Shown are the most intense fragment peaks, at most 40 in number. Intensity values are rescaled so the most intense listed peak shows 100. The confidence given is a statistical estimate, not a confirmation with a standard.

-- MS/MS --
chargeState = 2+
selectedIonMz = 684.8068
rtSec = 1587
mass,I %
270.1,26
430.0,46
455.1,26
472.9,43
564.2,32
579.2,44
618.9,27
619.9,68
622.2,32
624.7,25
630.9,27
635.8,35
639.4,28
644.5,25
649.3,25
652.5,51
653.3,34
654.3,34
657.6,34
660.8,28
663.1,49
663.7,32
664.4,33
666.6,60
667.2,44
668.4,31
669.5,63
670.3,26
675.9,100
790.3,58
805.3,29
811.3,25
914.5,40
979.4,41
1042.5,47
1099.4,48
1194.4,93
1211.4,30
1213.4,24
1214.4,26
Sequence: (tmt)-C(cam)SSPESMADR
Confidence: 95%
Alternatives: none close
Modified residues: a TMT 6/10/11-plex tag on the N-terminus and carbamidomethylation on C1
Formula: C50[13C]4H90N15[15N]O21S2
Monoisotopic mass: 1367.6012 Da
Cleavages seen: 4 of 9
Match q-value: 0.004
Source protein: Slit homolog 3 protein (Slit3, Q9WVB4)
Precursor neutral mass: 1367.599 Da
Identified fragments: [(675.9, "p-H2O²⁺"), (1194.4, "b9"), (790.3, "b5"), (579.2, "y5"), (979.4, "y9"), (564.2, "b3"), (805.3, "y7")]

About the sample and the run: Taxonomy: Mus musculus. Proteins were digested with trypsin. MS instrument: Orbitrap Fusion Lumos | fragmentation: CID. Fragment masses are of low resolution, good to about 0.5 m/z.